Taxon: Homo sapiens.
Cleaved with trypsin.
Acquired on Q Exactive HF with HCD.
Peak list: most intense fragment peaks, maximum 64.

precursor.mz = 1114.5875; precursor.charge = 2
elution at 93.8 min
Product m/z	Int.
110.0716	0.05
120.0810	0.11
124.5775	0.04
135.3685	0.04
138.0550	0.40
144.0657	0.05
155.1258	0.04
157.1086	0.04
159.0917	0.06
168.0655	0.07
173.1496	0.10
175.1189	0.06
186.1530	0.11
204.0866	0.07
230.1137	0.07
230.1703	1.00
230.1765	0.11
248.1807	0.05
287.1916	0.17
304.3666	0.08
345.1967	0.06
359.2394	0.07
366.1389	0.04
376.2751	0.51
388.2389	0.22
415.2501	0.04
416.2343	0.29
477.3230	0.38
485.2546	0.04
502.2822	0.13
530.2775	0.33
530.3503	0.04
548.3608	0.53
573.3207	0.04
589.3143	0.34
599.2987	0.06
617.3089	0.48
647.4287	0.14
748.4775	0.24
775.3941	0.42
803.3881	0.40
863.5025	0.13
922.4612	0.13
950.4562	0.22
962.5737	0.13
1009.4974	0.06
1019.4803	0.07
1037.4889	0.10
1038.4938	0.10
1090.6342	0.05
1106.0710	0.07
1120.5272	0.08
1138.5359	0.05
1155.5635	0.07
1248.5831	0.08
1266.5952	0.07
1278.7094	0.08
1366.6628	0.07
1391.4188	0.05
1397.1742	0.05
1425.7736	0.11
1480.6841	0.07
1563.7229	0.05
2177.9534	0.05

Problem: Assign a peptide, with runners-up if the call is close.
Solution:
1. (+229.16)-GENSWFSTQVDTVATK(+229.16) - very strong

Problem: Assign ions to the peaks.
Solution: 376.2751 (y1) | 477.3230 (y2) | 548.3608 (y3) | 647.4287 (y4) | 748.4775 (y5) | 863.5025 (y6) | 962.5737 (y7) | 1090.6342 (y8) | 1278.7094 (y10) | 1425.7736 (y11) | 287.1916 (b1) | 416.2343 (b2) | 530.2775 (b3) | 617.3089 (b4) | 803.3881 (b5) | 950.4562 (b6) | 1037.4889 (b7) | 1138.5359 (b8) | 1266.5952 (b9) | 1480.6841 (b11) | 530.3503 (y3-H2O) | 599.2987 (b4-H2O) | 1019.4803 (b7-H2O) | 1120.5272 (b8-H2O) | 1248.5831 (b9-H2O) | 1563.7229 (b12-H2O) | 388.2389 (a2) | 502.2822 (a3) | 589.3143 (a4) | 775.3941 (a5) | 922.4612 (a6) | 1009.4974 (a7) | 1106.0710 (parent-NH3++) | 230.1137 (internal-TQ) | 120.0810 (Imm-F) | 159.0917 (Imm-W) | 230.1703 (whole tag) | 1038.4938 (b7 M+1)

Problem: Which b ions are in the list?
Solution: b1, b2, b3, b4, b5, b6, b7, b8, b9 and b11.